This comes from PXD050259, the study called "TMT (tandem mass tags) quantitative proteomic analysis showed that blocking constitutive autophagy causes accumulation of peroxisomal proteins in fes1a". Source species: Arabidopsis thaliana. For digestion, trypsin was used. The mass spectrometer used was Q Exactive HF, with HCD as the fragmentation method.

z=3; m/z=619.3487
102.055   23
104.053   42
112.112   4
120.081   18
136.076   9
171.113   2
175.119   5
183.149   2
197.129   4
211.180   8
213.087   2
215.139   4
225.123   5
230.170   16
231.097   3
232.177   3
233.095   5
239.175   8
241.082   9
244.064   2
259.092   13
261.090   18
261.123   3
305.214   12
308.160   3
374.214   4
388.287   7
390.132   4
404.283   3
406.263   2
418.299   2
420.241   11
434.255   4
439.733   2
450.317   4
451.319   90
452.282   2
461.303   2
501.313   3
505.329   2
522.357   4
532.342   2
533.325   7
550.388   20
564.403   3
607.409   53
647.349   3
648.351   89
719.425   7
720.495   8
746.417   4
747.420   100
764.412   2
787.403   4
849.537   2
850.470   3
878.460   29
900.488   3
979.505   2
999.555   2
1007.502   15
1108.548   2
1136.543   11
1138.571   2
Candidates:
1) (+304.21)-DLDVMEELGVK(+304.21) (prob. 0.99)
Modifications: a TMTpro tag on the N-terminus and a TMTpro tag on K11
Elemental formula: C69[13C]14H140N14[15N]4O26S
Mass error: -0.8 ppm
Intensity explained: 79%
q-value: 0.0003
Labelled peaks: {"102.055": "E immonium", "104.053": "M immonium", "171.113": "int LG", "231.097": "int EE-CO", "233.095": "int ME-CO", "241.082": "int EE-H2O", "259.092": "int EE", "261.090": "int ME", "305.214": "cleaved tag", "390.132": "int MEE", "420.241": "b1+", "451.319": "y1+", "505.329": "a2+", "533.325": "b2+", "550.388": "y2+", "607.409": "y3+", "648.351": "b3+", "719.425": "a4+", "720.495": "y4+", "747.420": "b4+", "849.537": "y5+", "850.470": "a5+", "878.460": "b5+", "979.505": "a6+", "1007.502": "b6+", "1108.548": "a7+", "1136.543": "b7+"}